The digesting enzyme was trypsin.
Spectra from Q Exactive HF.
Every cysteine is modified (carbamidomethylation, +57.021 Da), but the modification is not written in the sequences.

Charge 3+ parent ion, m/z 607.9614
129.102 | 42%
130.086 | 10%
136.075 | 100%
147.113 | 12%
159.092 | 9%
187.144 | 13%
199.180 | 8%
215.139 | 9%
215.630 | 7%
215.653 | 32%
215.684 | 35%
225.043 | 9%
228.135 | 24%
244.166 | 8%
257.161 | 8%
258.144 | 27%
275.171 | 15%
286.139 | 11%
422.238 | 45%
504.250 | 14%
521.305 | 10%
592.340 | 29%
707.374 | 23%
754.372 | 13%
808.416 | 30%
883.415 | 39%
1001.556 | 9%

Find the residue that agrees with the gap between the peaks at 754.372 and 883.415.
The distance between the peaks is 129.043, which fits the residue mass of glutamate (E), 129.043.

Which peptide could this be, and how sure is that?
YGYKELEMTDAVFQK (high)

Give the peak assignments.
147.113 = y(1) +K | 275.171 = y(2) +Q | 422.238 = y(3) +F | 521.305 = y(4) +V | 592.340 = y(5) +A | 707.374 = y(6) +D | 808.416 = y(7) +T | 754.372 = b(6) | 883.415 = b(7) +E | 129.102 = y(1)-H2O | 130.086 = y(1)-NH3 | 257.161 = y(2)-H2O | 258.144 = y(2)-NH3 | 286.139 = internal DAV | 136.075 = Imm-Y

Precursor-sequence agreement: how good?
Error -1.7 ppm vs. calculated m/z 607.9624.

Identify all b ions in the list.
b6 and b7.

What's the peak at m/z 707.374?
For m/z 707.374, the assignment is y(6): the last 6 residues (DAVFQK), charge 1+.

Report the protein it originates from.
Ornithine carbamoyltransferase (argF, Q8DVC9), residues 285 to 299.